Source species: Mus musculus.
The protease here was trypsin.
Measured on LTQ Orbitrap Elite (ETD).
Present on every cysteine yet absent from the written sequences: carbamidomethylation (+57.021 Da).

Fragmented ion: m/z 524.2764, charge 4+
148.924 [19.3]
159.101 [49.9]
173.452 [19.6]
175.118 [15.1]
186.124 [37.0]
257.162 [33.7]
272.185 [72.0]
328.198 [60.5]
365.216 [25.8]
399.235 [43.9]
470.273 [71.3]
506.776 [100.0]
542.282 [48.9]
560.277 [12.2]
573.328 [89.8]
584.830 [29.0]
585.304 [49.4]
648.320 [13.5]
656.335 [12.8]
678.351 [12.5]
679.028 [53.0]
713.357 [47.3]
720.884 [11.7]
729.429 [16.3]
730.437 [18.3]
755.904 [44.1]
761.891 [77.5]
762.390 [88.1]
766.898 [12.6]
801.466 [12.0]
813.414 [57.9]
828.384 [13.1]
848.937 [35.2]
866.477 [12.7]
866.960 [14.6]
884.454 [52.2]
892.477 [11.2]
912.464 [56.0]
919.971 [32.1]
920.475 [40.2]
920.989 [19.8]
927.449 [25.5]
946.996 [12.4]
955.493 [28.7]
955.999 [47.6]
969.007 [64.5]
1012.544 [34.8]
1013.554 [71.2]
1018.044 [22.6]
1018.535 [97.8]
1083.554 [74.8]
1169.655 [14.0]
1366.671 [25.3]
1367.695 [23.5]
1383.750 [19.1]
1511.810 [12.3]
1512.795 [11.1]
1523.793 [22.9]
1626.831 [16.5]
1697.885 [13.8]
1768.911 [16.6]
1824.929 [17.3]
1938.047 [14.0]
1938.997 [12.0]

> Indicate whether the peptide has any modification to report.
No modification to report.

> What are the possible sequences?
- APAAAADAGDVRDPARFPGLR - 0.99

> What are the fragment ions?
159.101: z1
175.118: y1
186.124: c2
257.162: c3
272.185: z2
328.198: c4
365.216: z6²⁺
399.235: c5
470.273: c6
506.776: z9²⁺
542.282: c12²⁺
573.328: z5
584.830: z10²⁺
585.304: c7
648.320: c14²⁺
656.335: c8
713.357: c9
729.429: z6
730.437: z6+H
755.904: z14²⁺
761.891: c16²⁺
762.390: c16²⁺+i
813.414: z15²⁺
828.384: c10
848.937: z16²⁺
884.454: z17²⁺
912.464: c19²⁺
919.971: z18²⁺
920.475: z18²⁺+i
927.449: c11
955.493: z19²⁺
955.999: z19²⁺+i
969.007: c20²⁺
1012.544: z9
1013.554: z9+H
1083.554: c12
1169.655: z10+H
1366.671: c15
1383.750: z12+H
1511.810: z14+H
1626.831: z15+H
1768.911: z17+H

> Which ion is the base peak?
m/z 506.776: z9²⁺, the last 9 residues (DPARFPGLR), charge 2+.

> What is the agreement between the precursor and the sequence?
m/z (calc) = 524.2764; error = -0.1 ppm.

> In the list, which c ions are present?
c2, c3, c4, c5, c6, c7, c8, c9, c10, c11, c12, c14, c15, c16, c19 and c20.

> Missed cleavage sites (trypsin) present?
2: after R12 and R16.